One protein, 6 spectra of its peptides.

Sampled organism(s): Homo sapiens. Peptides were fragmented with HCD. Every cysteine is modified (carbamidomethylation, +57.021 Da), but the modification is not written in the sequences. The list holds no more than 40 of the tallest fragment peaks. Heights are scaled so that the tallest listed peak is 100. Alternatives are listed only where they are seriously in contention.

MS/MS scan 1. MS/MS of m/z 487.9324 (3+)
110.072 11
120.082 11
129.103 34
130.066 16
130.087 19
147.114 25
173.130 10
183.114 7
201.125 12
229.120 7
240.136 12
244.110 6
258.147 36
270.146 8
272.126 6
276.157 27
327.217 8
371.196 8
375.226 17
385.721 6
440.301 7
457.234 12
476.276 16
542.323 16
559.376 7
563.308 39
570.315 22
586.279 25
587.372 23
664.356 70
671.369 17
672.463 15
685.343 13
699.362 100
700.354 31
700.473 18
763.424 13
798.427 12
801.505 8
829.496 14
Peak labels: 129.103 y1-H2O | 130.066 y2-NH3^2 | 130.087 y1-NH3 | 147.114 y1 | 173.130 VT-CO internal | 183.114 VT-H2O internal | 201.125 VT internal | 229.120 EV internal | 244.110 GW internal | 258.147 y2-H2O | 276.157 y2 | 327.217 b2 | 375.226 y3 | 476.276 y4 | 542.323 a4 | 563.308 y5 | 570.315 b4 | 664.356 y6 | 671.369 a5 | 699.362 b5 | 763.424 y7 | 798.427 b6
Assignment: [Acetyl]-KRGWEVTSTVEK
Estimated confidence: 0.99

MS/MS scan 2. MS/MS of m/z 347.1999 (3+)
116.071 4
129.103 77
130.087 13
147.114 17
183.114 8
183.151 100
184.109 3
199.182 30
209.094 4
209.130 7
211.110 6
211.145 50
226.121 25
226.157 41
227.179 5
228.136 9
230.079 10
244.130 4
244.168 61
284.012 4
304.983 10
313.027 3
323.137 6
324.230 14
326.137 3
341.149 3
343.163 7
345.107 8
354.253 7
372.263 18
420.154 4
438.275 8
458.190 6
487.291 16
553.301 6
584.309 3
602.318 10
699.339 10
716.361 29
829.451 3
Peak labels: 129.103 y1-H2O | 130.087 y1-NH3 | 147.114 y1 | 183.151 a2 | 199.182 IL-CO internal | 211.145 b2 | 226.157 y2-H2O | 227.179 IL internal | 228.136 LN internal | 230.079 ND internal | 244.130 DK internal | 244.168 y2 | 324.230 b3 | 343.163 LND internal | 345.107 NDD internal | 354.253 y3-H2O | 372.263 y3 | 438.275 b4 | 458.190 LNDD internal | 487.291 y4 | 553.301 b5 | 584.309 y5-H2O | 602.318 y5 | 699.339 y6-NH3 | 716.361 y6 | 829.451 y7
Assignment: PILNDDKPK
Estimated confidence: 0.99

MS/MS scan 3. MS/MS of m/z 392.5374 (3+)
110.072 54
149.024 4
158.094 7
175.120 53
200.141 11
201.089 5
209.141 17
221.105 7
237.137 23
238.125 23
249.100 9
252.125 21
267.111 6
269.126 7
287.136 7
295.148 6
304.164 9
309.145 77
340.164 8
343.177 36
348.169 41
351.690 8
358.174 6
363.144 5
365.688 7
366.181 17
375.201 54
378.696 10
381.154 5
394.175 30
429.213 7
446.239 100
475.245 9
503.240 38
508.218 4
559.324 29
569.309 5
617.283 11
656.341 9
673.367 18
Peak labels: 110.072 immonium H | 158.094 y1-NH3 | 175.120 y1 | 201.089 AE internal | 209.141 a2 | 237.137 b2 | 249.100 EH-H2O internal | 252.125 b4^2 | 267.111 EH internal | 287.136 y2-NH3 | 304.164 y2 | 309.145 b5^2 | 348.169 b3-H2O | 358.174 y3-NH3 | 363.144 EHN-H2O internal | 365.688 b6^2 | 366.181 b3 | 375.201 y3 | 381.154 EHN internal | 429.213 y4-NH3 | 446.239 y4 | 475.245 a4 | 503.240 b4 | 559.324 y5 | 617.283 b5 | 656.341 y6-NH3 | 673.367 y6
Assignment: HVEHNLAAER
Estimated confidence: 0.99

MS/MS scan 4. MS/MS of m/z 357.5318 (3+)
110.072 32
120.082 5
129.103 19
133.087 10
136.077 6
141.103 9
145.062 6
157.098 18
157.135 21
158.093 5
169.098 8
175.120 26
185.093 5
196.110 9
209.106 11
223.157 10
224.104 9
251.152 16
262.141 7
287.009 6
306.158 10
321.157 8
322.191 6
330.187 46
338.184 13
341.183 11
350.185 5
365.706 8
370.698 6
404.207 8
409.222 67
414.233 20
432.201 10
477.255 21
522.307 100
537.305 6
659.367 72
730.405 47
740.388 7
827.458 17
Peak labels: 110.072 immonium H | 129.103 a2 | 136.077 immonium Y | 141.103 PA-CO internal | 145.062 GS internal | 157.098 b2 | 158.093 y1-NH3 | 169.098 PA internal | 175.120 y1 | 185.093 SP internal | 209.106 AH internal | 223.157 HL-CO internal | 251.152 HL internal | 306.158 PAH internal | 321.157 y2-NH3 | 322.191 AHL internal | 330.187 y5^2 | 338.184 y2 | 341.183 b4 | 365.706 y6^2 | 409.222 y3 | 414.233 y7^2 | 477.255 y9-H2O^2 | 522.307 y4 | 659.367 y5 | 730.405 y6 | 827.458 y7
Assignment: VGSPAHLAYR
Estimated confidence: 0.99

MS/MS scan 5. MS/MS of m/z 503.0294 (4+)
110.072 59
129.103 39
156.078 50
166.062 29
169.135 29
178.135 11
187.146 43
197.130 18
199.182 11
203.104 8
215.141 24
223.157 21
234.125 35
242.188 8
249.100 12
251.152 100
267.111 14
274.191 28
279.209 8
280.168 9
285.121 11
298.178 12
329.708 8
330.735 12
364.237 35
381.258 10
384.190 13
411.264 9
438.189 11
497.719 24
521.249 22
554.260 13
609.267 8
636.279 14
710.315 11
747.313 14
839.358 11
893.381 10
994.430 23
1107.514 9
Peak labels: 110.072 immonium H | 156.078 y1 | 169.135 PV-CO internal | 187.146 TL-CO internal | 197.130 PV internal | 215.141 TL internal | 223.157 a2 | 242.188 LK internal | 251.152 b2 | 267.111 y2-H2O | 280.168 PVT-H2O internal | 285.121 y2 | 298.178 PVT internal | 364.237 b3 | 384.190 y3 | 411.264 PVTL internal | 438.189 y7-H2O^2 | 497.719 y8^2 | 521.249 y4 | 554.260 y9^2 | 636.279 y5 | 747.313 y6-NH3 | 893.381 y7 | 994.430 y8 | 1107.514 y9
Assignment: IHLKPVTLLTEQDHVEH
Estimated confidence: 0.99

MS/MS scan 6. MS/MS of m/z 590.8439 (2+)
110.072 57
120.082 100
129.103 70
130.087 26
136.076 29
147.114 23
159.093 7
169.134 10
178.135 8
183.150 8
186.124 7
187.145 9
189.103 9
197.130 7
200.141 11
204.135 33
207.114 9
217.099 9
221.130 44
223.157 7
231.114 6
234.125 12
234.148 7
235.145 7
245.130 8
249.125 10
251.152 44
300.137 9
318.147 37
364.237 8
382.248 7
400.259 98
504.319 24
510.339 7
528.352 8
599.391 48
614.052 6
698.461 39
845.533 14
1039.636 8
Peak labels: 120.082 immonium F | 129.103 y1-H2O | 130.087 y1-NH3 | 147.114 y1 | 169.134 PV-CO internal | 186.124 y2-H2O | 197.130 PV internal | 200.141 AK internal | 204.135 y2 | 207.114 a2 | 217.099 b2-H2O | 221.130 TF-CO internal | 231.114 TF-H2O internal | 249.125 TF internal | 318.147 b3-H2O | 382.248 y4-H2O | 400.259 y4 | 528.352 y5 | 599.391 y6 | 698.461 y7 | 845.533 y8
Assignment: FSTFVAKPVGK
Estimated confidence: 0.99

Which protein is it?
Acetyl-coenzyme A thioesterase (ACOT12, Q8WYK0).

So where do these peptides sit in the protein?
FSTFVAKPVGK (108-118), IHLKPVTLLTEQDHVEH (121-137), HVEHNLAAER (134-143), KRGWEVTSTVEK (365-376), VGSPAHLAYR (396-405), PILNDDKPK (441-449).

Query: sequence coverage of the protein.
65 of 555 residues, which is 12%.